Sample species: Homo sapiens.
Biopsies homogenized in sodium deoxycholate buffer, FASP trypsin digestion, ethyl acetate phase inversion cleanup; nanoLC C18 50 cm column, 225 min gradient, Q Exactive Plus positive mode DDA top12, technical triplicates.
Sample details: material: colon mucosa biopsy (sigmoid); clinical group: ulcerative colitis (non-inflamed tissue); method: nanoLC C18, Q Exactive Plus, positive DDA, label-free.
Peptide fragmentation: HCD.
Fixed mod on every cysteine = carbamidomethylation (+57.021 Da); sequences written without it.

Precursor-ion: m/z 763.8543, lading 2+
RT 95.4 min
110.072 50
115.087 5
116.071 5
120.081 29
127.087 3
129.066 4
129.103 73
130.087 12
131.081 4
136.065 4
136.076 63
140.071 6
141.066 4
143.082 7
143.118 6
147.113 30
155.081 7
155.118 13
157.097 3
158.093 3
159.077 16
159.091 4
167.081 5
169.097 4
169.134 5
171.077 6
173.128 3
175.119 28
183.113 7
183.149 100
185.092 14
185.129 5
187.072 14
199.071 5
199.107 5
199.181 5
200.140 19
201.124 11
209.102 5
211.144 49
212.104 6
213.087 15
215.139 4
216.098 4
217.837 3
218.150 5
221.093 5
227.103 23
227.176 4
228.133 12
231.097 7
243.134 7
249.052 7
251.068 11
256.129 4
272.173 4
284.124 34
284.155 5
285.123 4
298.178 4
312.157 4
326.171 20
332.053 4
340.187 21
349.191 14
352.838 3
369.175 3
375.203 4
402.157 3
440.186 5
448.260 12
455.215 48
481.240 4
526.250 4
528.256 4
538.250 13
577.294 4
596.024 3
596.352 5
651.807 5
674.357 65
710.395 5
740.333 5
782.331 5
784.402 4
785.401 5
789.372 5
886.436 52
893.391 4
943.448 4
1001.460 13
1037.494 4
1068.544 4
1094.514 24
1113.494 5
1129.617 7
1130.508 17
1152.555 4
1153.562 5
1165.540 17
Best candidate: ADPIEDPDPEVMAK
Assignment confidence: confident, 99%
Other contenders: none
Formula: C65H103N15O25S
Calculated mass: 1525.6970 Da
Backbone bonds with an ion: 11 of 13
Taxon: Homo sapiens
Observed mass: 1525.694 Da
Order taken from the database: A1-D2, P9-E10
Explained peaks: y1 (147.113), y2 (218.150), y3 (349.191), y4 (448.260), y6 (674.357), y7 (789.372), y8 (886.436), y9 (1001.460), y10 (1130.508), b2 (187.072), b3 (284.124), b5 (526.250), y1-H2O (129.103), y1-NH3 (130.087), y2-H2O (200.140), y2-NH3 (201.124), a2 (159.077), a3 (256.129), int(DPI) (326.171), int(PIE) (340.187), int(DPIE) (455.215), int(PDPEV) (538.250)